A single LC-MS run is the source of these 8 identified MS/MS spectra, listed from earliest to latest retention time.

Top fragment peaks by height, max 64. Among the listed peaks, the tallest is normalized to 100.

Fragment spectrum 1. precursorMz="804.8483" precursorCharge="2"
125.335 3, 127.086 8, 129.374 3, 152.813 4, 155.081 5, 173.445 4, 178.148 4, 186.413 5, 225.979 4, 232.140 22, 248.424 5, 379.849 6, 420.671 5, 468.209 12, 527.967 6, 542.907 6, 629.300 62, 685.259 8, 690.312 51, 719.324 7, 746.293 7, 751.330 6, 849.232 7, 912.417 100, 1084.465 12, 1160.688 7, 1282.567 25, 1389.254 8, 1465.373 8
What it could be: {"GDGPPTGDPADGPQDGR": "90%"}
Ion assignments: internal GP-CO = 127.086, internal GP = 155.081, y2 = 232.140, internal PPTGD = 468.209, y6 = 629.300, y14++ = 690.312, y9 = 912.417, y11 = 1084.465, y13 = 1282.567

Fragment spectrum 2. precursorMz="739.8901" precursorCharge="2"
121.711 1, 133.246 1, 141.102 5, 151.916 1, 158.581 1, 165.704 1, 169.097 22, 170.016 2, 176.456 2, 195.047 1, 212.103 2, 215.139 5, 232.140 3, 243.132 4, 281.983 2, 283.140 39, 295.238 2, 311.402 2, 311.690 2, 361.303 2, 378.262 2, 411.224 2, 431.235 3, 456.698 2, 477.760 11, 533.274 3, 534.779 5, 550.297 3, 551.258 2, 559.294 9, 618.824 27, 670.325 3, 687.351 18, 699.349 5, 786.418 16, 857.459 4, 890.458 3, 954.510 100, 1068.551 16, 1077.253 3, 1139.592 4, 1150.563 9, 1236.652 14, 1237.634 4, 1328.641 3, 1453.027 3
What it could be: {"LEPANPAVQQAQGR": "99%"}
Ion assignments: internal PA-CO = 141.102, internal PA = 169.097, internal NP = 212.103, a2 = 215.139, y2 = 232.140, b2 = 243.132, internal PAN = 283.140, b4 = 411.224, y4 = 431.235, y9++ = 477.760, y10++ = 534.779, internal PANPAV = 550.297, y5 = 559.294, y12++ = 618.824, y6-NH3 = 670.325, y6 = 687.351, y7 = 786.418, y8 = 857.459, y9 = 954.510, y10 = 1068.551, y11 = 1139.592, y12 = 1236.652

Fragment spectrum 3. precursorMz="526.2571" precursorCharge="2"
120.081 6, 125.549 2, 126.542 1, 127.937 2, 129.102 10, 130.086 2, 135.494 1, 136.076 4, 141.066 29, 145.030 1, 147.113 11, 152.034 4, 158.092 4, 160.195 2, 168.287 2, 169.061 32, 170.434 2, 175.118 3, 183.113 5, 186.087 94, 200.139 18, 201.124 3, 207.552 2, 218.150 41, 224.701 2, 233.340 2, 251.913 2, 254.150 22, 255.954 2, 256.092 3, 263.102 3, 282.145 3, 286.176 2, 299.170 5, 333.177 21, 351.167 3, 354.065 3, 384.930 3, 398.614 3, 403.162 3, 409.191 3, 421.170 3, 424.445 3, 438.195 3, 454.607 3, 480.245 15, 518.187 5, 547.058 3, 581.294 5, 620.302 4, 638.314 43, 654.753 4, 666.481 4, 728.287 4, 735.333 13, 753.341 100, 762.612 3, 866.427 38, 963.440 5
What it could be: {"ANLDGTFDAK": "99%"}
Ion assignments: Imm-F = 120.081, y1-H2O = 129.102, y1-NH3 = 130.086, y1 = 147.113, a2 = 158.092, b2-NH3 = 169.061, b2 = 186.087, y2-H2O = 200.139, y2-NH3 = 201.124, y2 = 218.150, internal FD = 263.102, b3-NH3 = 282.145, b3 = 299.170, y3 = 333.177, internal DGTF = 421.170, y4 = 480.245, y5 = 581.294, y6-H2O = 620.302, y6 = 638.314, y7-H2O = 735.333, y7 = 753.341, y8 = 866.427, y9-NH3 = 963.440

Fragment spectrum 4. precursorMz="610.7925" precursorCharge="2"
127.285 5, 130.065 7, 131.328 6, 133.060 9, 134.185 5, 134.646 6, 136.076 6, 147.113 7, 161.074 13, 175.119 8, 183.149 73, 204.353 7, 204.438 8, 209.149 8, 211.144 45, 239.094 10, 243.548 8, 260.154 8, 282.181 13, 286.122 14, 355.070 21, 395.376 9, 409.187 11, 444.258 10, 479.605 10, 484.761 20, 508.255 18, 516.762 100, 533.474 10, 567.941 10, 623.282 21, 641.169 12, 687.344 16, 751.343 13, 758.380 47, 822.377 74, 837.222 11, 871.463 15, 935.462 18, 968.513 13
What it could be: {"GMPLAQDVSM(ox)R": "99%"}
Ion assignments: a2 = 161.074, y1 = 175.119, internal PLA = 282.181, b3 = 286.122, y3 = 409.187, y4-CH4SO = 444.258, y9-CH4SO++ = 484.761, y4 = 508.255, y9++ = 516.762, y5 = 623.282, y6-CH4SO = 687.344, y6 = 751.343, y7-CH4SO = 758.380, y7 = 822.377, y8-CH4SO = 871.463, y8 = 935.462, y9-CH4SO = 968.513

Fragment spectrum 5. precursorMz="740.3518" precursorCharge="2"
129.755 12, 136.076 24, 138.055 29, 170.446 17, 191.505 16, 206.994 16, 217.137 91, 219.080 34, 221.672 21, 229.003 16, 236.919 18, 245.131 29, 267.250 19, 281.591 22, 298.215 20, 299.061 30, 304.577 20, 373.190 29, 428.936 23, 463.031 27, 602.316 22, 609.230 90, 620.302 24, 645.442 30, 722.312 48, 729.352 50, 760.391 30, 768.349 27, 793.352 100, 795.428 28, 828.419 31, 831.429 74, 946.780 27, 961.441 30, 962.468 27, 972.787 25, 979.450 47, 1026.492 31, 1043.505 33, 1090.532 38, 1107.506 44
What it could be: {"MIQQSVALGDM(ox)DR": "99%"}
Ion assignments: a2 = 217.137, b2 = 245.131, b3 = 373.190, y5 = 609.230, y6 = 722.312, y7-CH4SO = 729.352, y7 = 793.352, y8-CH4SO = 828.419, y9-H2O = 961.441, y9 = 979.450, b10-NH3 = 1026.492, y10-CH4SO = 1043.505, y10 = 1107.506

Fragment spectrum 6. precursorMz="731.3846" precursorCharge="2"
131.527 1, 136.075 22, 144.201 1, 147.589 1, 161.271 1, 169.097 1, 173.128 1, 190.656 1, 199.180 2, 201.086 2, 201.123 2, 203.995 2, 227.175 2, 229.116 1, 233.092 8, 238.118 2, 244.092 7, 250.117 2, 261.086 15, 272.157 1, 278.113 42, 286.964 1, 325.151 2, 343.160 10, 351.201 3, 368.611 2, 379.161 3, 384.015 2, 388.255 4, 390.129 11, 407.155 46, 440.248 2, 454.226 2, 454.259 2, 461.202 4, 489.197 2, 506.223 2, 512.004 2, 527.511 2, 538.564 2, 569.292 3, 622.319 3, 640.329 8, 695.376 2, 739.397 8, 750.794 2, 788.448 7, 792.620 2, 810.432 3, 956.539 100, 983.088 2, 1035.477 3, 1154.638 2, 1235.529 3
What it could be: {"YNEVPASIAEAVAK": "90%"}
Ion assignments: Imm-Y = 136.075, internal PA = 169.097, internal AE = 201.086, y2-NH3 = 201.123, internal EV = 229.116, internal NE = 244.092, a2 = 250.117, b2-NH3 = 261.086, internal ASI = 272.157, b2 = 278.113, internal NEV-H2O = 325.151, internal NEV = 343.160, a3 = 379.161, y4 = 388.255, b3-NH3 = 390.129, b3 = 407.155, internal PASIA = 440.248, b4-NH3 = 489.197, b4 = 506.223, internal PASIAE = 569.292, y8 = 788.448, y10 = 956.539

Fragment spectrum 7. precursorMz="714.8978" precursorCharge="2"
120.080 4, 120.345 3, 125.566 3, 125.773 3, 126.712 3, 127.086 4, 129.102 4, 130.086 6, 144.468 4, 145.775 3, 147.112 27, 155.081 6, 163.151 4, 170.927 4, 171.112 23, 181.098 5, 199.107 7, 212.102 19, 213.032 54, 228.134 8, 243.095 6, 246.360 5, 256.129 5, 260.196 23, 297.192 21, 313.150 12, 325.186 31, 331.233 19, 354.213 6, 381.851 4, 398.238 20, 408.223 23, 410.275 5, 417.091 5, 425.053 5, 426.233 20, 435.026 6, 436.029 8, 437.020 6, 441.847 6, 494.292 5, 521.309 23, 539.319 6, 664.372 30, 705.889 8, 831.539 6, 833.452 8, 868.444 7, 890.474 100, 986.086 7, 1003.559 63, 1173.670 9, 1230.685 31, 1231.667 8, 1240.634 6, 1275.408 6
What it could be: {"TPGGLLGGTNMVAIK": "99%"}
Ion assignments: internal PG-CO = 127.086, y1-H2O = 129.102, y1-NH3 = 130.086, y1 = 147.112, internal PG = 155.081, a2 = 171.112, b2-H2O = 181.098, b2 = 199.107, internal PGG = 212.102, a3 = 228.134, b3 = 256.129, y2 = 260.196, b4 = 313.150, internal PGGL = 325.186, y3 = 331.233, a5 = 398.238, b5-H2O = 408.223, b5 = 426.233, b6-H2O = 521.309, b6 = 539.319, y14++ = 664.372, precursor-H2O++ = 705.889, y8 = 833.452, b10 = 868.444, y9 = 890.474, y10 = 1003.559, y12 = 1173.670, y13 = 1230.685

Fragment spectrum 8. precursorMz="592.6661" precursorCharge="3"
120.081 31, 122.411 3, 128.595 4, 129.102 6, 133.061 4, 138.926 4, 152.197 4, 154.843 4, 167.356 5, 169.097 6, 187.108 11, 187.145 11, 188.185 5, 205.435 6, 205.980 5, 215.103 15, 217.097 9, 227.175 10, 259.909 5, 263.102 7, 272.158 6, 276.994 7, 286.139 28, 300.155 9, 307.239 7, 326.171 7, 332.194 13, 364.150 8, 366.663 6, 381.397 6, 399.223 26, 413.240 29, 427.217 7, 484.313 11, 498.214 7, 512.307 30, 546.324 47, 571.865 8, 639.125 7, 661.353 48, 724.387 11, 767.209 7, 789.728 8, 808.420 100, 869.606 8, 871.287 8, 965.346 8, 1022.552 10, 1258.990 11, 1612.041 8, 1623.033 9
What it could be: {"VDAILIETIFDTLNAK": "99%"}
Ion assignments: Imm-F = 120.081, y1-H2O = 129.102, a2 = 187.108, b2 = 215.103, internal IL = 227.175, internal FD = 263.102, b3 = 286.139, internal DAI = 300.155, y3 = 332.194, internal FDT = 364.150, b4 = 399.223, internal DAIL = 413.240, a5 = 484.313, b5 = 512.307, y5 = 546.324, y6 = 661.353, y7 = 808.420, y9 = 1022.552

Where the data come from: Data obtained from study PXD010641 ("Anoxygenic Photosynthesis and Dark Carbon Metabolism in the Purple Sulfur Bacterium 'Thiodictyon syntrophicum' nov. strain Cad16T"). Origin (species): Candidatus Thiodictyon syntrophicum str. Cad16. Cell pellets lysed in sodium deoxycholate, sonicated, digested with iST kit; nanoLC C18 column, Q Exactive DDA, label-free quantification with MaxQuant. The sample: strain: Cad16T; genome: GCA_002813775.1; material: cells from in situ dialysis bag culture; medium: autotrophic Pfennig's medium II; setting: Lake Cadagno chemocline, in situ. Digestion of the proteins employed trypsin. MS instrument: Q Exactive | fragmentation: HCD.